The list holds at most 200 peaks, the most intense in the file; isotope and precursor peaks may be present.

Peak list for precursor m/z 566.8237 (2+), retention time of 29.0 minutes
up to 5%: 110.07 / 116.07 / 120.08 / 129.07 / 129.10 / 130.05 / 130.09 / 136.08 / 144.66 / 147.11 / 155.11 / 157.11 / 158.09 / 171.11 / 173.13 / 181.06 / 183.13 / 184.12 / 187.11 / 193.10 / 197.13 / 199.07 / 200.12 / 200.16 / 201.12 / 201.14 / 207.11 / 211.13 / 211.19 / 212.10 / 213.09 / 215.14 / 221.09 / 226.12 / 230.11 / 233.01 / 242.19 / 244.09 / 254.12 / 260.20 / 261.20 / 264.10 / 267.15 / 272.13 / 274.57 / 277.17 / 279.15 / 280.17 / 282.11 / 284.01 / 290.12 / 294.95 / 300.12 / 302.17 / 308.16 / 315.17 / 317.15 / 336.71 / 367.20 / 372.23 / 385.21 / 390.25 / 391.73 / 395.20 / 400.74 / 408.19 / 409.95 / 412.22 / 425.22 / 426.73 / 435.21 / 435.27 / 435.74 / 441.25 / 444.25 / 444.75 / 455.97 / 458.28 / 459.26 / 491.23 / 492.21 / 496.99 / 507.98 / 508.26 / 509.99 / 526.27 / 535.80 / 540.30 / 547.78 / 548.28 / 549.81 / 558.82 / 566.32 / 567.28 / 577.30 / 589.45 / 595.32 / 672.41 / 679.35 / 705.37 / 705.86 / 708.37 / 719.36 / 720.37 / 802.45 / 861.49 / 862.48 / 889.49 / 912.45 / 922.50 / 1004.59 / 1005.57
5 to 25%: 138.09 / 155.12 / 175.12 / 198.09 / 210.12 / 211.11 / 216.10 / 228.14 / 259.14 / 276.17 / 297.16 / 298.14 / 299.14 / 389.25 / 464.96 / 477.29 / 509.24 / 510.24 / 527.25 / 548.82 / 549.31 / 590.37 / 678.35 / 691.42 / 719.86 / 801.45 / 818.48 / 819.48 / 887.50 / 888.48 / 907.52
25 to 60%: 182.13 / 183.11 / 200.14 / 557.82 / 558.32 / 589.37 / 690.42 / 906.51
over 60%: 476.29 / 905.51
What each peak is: 157.11 y1-H2O, 158.09 y1-NH3, 173.13 int(IS-CO), 175.12 y1, 183.11 int(IS-H2O), 184.12 int(IS-H2O) iso1, 187.11 int(VS), 197.13 int(TI-H2O), 198.09 int(SQ-H2O), 200.14 a2, 201.12 int(IS), 201.14 a2 iso1, 210.12 b2-H2O, 211.11 b2-NH3, 211.13 b2-H2O iso1, 212.10 int(QT-H2O), 215.14 int(TI), 216.10 int(SQ), 228.14 b2, 230.11 int(QT), 259.14 y2-NH3, 276.17 y2, 277.17 y2 iso1, 297.16 b3-H2O, 298.14 b3-NH3, 299.14 int(SQT-H2O), 302.17 int(TIS), 315.17 b3, 317.15 int(SQT), 336.71 y6-H2O 2+, 372.23 y3-NH3, 389.25 y3, 390.25 y3 iso1, 400.74 y7-H2O 2+, 425.22 b4-H2O, 444.25 y8-H2O 2+, 444.75 y8-NH3 2+, 458.28 y4-H2O, 459.26 y4-NH3, 476.29 y4, 477.29 y4 iso1, 526.27 b5-H2O, 527.25 b5-NH3, 557.82 precursor-H2O 2+, 558.32 precursor-H2O 2+ iso1, 558.82 precursor-H2O 2+ iso2, 589.37 y5, 590.37 y5 iso1, 672.41 y6-H2O, 690.42 y6, 691.42 y6 iso1, 801.45 y7-NH3, 802.45 y7-NH3 iso1, 818.48 y7, 819.48 y7 iso1, 887.50 y8-H2O, 888.48 y8-NH3, 889.49 y8-NH3 iso1, 905.51 y8, 906.51 y8 iso1, 907.52 y8 iso2, 1004.59 y9
Call: QVSQTISLTR
Confidence: 99%
Chemical formula: C47H85N15O17
Matched intensity: 75%
Backbone bonds with an ion: 9 of 9
Protein: Enhancer of mRNA-decapping protein 3 (EDC3, Q96F86)
Location: 30-39
Species: Homo sapiens
Neutral mass: 1131.633 Da
Residues whose order the peaks leave open: none

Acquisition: The sample originates from Homo sapiens. For these spectra the fragmentation method was HCD.